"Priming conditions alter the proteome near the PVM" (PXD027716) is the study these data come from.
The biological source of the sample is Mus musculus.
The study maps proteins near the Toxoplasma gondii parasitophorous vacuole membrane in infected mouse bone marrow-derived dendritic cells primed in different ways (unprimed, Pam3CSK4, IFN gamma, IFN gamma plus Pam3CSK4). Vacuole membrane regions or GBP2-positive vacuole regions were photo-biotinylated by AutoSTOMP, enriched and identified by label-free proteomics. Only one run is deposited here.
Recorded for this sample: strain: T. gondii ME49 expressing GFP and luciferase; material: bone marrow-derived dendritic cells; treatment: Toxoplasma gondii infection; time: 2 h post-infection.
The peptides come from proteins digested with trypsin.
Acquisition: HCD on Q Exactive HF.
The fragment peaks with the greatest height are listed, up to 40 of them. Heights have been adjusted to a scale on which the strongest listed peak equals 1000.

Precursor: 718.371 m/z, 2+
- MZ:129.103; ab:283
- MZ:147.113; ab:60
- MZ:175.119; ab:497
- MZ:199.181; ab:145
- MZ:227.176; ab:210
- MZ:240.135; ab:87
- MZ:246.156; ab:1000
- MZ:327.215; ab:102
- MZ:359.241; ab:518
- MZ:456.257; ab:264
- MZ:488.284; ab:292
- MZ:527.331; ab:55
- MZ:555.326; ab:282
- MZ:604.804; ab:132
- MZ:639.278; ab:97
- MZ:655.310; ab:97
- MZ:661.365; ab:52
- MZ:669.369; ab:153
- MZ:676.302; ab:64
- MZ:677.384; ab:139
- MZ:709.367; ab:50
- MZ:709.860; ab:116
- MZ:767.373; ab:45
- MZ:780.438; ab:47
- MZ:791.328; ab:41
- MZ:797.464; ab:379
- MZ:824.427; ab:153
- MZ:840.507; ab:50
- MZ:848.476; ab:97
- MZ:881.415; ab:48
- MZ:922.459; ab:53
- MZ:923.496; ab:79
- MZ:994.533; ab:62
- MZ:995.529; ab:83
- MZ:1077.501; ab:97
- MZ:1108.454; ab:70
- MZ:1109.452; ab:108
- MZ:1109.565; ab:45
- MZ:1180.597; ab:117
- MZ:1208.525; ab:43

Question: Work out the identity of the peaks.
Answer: 246.156: y2 | 359.241: y3 | 175.119: y1 | 797.464: b7 | 488.284: y4 | 555.326: b5 | 456.257: b4 | 669.369: b6 | 709.860: precursor-NH3++ | 327.215: b3 | 639.278: y5 | 1077.501: b9 | 527.331: a5 | 709.367: precursor-H2O++ | 881.415: y7 | 780.438: b7-NH3 | 767.373: y6

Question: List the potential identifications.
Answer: RGLEVNKC[+47.9847]EIAR
Confidence: fairly confident
Other candidates: none found